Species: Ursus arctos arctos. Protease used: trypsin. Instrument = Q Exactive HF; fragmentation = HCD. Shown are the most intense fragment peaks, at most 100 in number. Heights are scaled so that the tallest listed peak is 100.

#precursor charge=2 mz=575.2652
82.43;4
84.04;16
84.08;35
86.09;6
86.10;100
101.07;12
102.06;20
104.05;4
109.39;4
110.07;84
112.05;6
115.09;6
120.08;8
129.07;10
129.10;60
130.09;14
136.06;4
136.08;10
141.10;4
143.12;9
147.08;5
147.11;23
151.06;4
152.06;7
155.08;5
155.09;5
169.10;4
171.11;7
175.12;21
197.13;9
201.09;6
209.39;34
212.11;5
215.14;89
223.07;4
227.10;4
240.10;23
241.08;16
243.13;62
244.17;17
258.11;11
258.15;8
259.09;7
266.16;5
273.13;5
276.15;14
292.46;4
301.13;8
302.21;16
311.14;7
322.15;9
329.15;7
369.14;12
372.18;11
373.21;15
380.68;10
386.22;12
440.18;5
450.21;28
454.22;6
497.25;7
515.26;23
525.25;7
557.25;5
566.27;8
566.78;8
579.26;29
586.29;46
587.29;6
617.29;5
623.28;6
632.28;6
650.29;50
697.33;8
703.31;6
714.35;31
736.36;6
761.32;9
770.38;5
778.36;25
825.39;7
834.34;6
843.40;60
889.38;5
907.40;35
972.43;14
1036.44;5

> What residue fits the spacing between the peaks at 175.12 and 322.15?
Spacing 147.03 -> methionine (M) with oxidation, residue mass 147.04.

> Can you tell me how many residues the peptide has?
Residue count: 9.

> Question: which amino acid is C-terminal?
That is arginine (R).

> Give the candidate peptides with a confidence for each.
LEEQAEQM[Oxidation]R
Confidence: near certain

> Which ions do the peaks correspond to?
mz,ion
84.04,immonium E-H2O
86.10,immonium L/I
101.07,immonium Q
102.06,immonium E
104.05,immonium M
175.12,y1
215.14,a2
243.13,b2
311.14,EQA-H2O internal
322.15,y2
329.15,EQA internal
372.18,b3
386.22,y3-CH4SO
450.21,y3
515.26,y4-CH4SO
579.26,y4
586.29,y5-CH4SO
632.28,y5-H2O
650.29,y5
714.35,y6-CH4SO
761.32,y6-NH3
778.36,y6
843.40,y7-CH4SO
889.38,y7-H2O
907.40,y7
1036.44,y8